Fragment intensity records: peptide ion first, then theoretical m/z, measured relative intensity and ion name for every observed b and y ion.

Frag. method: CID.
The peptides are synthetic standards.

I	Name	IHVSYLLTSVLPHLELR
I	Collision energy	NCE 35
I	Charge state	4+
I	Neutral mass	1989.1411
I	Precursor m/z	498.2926
* picco 223.134: 4 (y5^3)
* picco 251.150: 26 (b2)
* picco 288.203: 7 (y2)
* picco 326.203: 2 (y8^3)
* picco 334.198: 4 (y5^2)
* picco 350.219: 7 (b3)
* picco 355.213: 6 (y9^3)
* picco 357.203: 15 (b6^2)
* picco 382.724: 20 (y6^2)
* picco 388.896: 63 (y10^3)
* picco 413.745: 70 (b7^2)
* picco 417.246: 6 (y3)
* picco 426.591: 35 (y11^3)
* picco 437.251: 4 (b4)
* picco 439.266: 13 (y7^2)
* picco 464.269: 46 (b8^2)
* picco 487.614: 2 (b13^3)
* picco 488.801: 33 (y8^2)
* picco 507.785: 6 (b9^2)
* picco 530.330: 9 (y4)
* picco 532.317: 52 (y9^2)
* picco 557.319: 4 (b10^2)
* picco 580.673: 2 (y15^3)
* picco 582.840: 100 (y10^2)
* picco 600.314: 17 (b5)
* picco 613.861: 6 (b11^2)
* picco 639.382: 26 (y11^2)
* picco 713.398: 46 (b6)
* picco 764.441: 6 (y6)
* picco 826.482: 17 (b7)

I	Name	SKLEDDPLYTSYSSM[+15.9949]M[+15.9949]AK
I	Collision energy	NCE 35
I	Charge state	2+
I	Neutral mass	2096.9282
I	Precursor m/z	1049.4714
* picco 458.261: 6 (b4)
* picco 573.288: 20 (b5)
* picco 599.253: 4 (y5)
* picco 686.285: 6 (y6)
* picco 688.315: 57 (b6)
* picco 785.368: 4 (b7)
* picco 849.348: 6 (y7)
* picco 898.452: 12 (b8)
* picco 936.380: 14 (y8)
* picco 941.908: 10 (y16^2)
* picco 976.419: 4 (b17^2)
* picco 1005.955: 6 (y17^2)
* picco 1037.428: 24 (y9)
* picco 1061.515: 16 (b9)
* picco 1162.563: 14 (b10)
* picco 1200.491: 18 (y10)
* picco 1249.595: 4 (b11)
* picco 1313.575: 4 (y11)
* picco 1410.628: 100 (y12)
* picco 1412.658: 12 (b12)
* picco 1499.690: 4 (b13)
* picco 1525.655: 31 (y13)
* picco 1640.682: 6 (y14)
* picco 1769.724: 6 (y15)

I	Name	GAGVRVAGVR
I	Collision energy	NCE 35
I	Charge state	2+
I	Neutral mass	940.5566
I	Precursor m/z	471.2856
* picco 175.119: 47 (y1)
* picco 186.087: 6 (b3)
* picco 274.187: 2 (y2)
* picco 285.156: 7 (b4)
* picco 329.211: 5 (y6^2)
* picco 331.209: 18 (y3)
* picco 334.696: 4 (b8^2)
* picco 378.746: 4 (y7^2)
* picco 384.230: 4 (b9^2)
* picco 402.246: 30 (y4)
* picco 407.256: 12 (y8^2)
* picco 441.257: 20 (b5)
* picco 442.775: 10 (y9^2)
* picco 501.314: 46 (y5)
* picco 540.325: 6 (b6)
* picco 611.362: 21 (b7)
* picco 657.415: 1 (y6)
* picco 668.384: 37 (b8)
* picco 767.452: 100 (b9)

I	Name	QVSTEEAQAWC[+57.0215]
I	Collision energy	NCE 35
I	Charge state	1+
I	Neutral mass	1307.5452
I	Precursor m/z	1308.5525
* picco 545.257: 5 (b5)
* picco 564.224: 3 (y4)
* picco 635.261: 3 (y5)
* picco 745.336: 12 (b7)
* picco 764.303: 5 (y6)
* picco 873.395: 36 (b8)
* picco 893.346: 3 (y7)
* picco 944.432: 56 (b9)
* picco 1081.426: 9 (y9)
* picco 1130.511: 100 (b10)
* picco 1180.494: 5 (y10)

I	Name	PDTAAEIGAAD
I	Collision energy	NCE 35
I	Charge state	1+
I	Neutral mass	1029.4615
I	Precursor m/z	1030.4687
* picco 314.135: 5 (b3)
* picco 385.172: 5 (b4)
* picco 446.225: 2 (y5)
* picco 456.209: 7 (b5)
* picco 575.267: 6 (y6)
* picco 585.251: 39 (b6)
* picco 646.304: 2 (y7)
* picco 698.336: 61 (b7)
* picco 717.341: 1 (y8)
* picco 755.357: 19 (b8)
* picco 826.394: 60 (b9)
* picco 897.431: 100 (b10)

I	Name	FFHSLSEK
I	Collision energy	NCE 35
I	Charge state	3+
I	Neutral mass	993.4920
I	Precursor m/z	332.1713
* picco 147.113: 4 (y1)
* picco 182.097: 4 (y3^2)
* picco 216.605: 4 (b3^2)
* picco 238.639: 1 (y4^2)
* picco 260.121: 4 (b4^2)
* picco 276.155: 2 (y2)
* picco 282.155: 6 (y5^2)
* picco 295.144: 3 (b2)
* picco 316.663: 8 (b5^2)
* picco 350.685: 13 (y6^2)
* picco 360.179: 2 (b6^2)
* picco 363.187: 18 (y3)
* picco 424.219: 100 (y7^2)
* picco 432.203: 7 (b3)
* picco 476.271: 2 (y4)
* picco 563.304: 4 (y5)

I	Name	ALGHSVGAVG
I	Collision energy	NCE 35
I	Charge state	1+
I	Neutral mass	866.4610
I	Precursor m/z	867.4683
* picco 379.209: 5 (b4)
* picco 466.241: 6 (b5)
* picco 489.267: 1 (y6)
* picco 565.309: 13 (b6)
* picco 622.331: 6 (b7)
* picco 626.326: 3 (y7)
* picco 683.347: 4 (y8)
* picco 693.368: 44 (b8)
* picco 792.436: 100 (b9)

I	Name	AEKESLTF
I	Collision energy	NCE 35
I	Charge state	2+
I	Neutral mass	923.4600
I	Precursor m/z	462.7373
* picco 166.086: 55 (y1)
* picco 201.087: 26 (b2)
* picco 229.616: 23 (b4^2)
* picco 267.134: 48 (y2)
* picco 329.182: 4 (b3)
* picco 380.218: 22 (y3)
* picco 427.219: 2 (y7^2)
* picco 458.225: 3 (b4)
* picco 545.257: 8 (b5)
* picco 596.293: 8 (y5)
* picco 658.341: 49 (b6)
* picco 724.388: 67 (y6)
* picco 759.388: 100 (b7)
* picco 853.430: 2 (y7)

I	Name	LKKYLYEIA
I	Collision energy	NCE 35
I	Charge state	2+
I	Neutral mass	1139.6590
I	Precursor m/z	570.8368
* picco 203.139: 6 (y2)
* picco 242.186: 6 (b2)
* picco 332.182: 1 (y3)
* picco 370.281: 2 (b3)
* picco 405.250: 4 (b6^2)
* picco 469.771: 14 (b7^2)
* picco 495.245: 6 (y4)
* picco 514.295: 7 (y8^2)
* picco 526.313: 100 (b8^2)
* picco 533.345: 5 (b4)
* picco 646.429: 14 (b5)
* picco 771.392: 2 (y6)
* picco 809.492: 13 (b6)
* picco 899.487: 20 (y7)
* picco 938.535: 27 (b7)

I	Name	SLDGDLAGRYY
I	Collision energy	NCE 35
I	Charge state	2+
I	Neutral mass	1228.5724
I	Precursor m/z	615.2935
* picco 182.081: 5 (y1)
* picco 201.123: 7 (b2)
* picco 316.150: 7 (b3)
* picco 345.145: 30 (y2)
* picco 373.172: 2 (b4)
* picco 429.211: 1 (y7^2)
* picco 443.225: 9 (b9^2)
* picco 488.199: 16 (b5)
* picco 501.246: 10 (y3)
* picco 515.235: 20 (y9^2)
* picco 524.757: 43 (b10^2)
* picco 558.267: 100 (y4)
* picco 571.777: 2 (y10^2)
* picco 601.283: 22 (b6)
* picco 629.304: 70 (y5)
* picco 672.320: 35 (b7)
* picco 729.341: 4 (b8)
* picco 742.388: 28 (y6)
* picco 857.415: 7 (y7)
* picco 885.442: 55 (b9)
* picco 914.437: 18 (y8)
* picco 1029.464: 44 (y9)
* picco 1048.506: 40 (b10)

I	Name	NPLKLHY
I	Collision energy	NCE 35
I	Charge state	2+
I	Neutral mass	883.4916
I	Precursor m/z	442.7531
* picco 182.081: 15 (y1)
* picco 212.103: 8 (b2)
* picco 319.140: 10 (y2)
* picco 325.187: 12 (b3)
* picco 337.205: 12 (y5^2)
* picco 352.216: 31 (b6^2)
* picco 385.732: 100 (y6^2)
* picco 432.224: 19 (y3)
* picco 560.319: 21 (y4)
* picco 566.366: 4 (b5)
* picco 673.403: 15 (y5)
* picco 703.425: 10 (b6)
* picco 770.456: 4 (y6)

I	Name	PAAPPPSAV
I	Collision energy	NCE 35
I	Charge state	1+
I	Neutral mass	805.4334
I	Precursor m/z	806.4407
* picco 373.208: 2 (y4)
* picco 470.261: 9 (y5)
* picco 567.314: 100 (y6)
* picco 618.325: 3 (b7)
* picco 638.351: 10 (y7)
* picco 689.362: 8 (b8)

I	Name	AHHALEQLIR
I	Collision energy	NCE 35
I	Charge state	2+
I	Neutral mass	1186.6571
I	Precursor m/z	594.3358
* picco 175.119: 2 (y1)
* picco 209.103: 33 (b2)
* picco 288.203: 4 (y2)
* picco 329.698: 4 (y5^2)
* picco 346.162: 15 (b3)
* picco 401.287: 3 (y3)
* picco 417.199: 9 (b4)
* picco 450.738: 2 (b8^2)
* picco 490.288: 100 (y8^2)
* picco 507.280: 1 (b9^2)
* picco 529.346: 11 (y4)
* picco 530.283: 11 (b5)
* picco 558.817: 10 (y9^2)
* picco 658.388: 15 (y5)
* picco 659.326: 11 (b6)
* picco 771.472: 26 (y6)
* picco 787.385: 3 (b7)
* picco 842.509: 49 (y7)
* picco 900.469: 5 (b8)
* picco 979.568: 84 (y8)
* picco 1013.553: 9 (b9)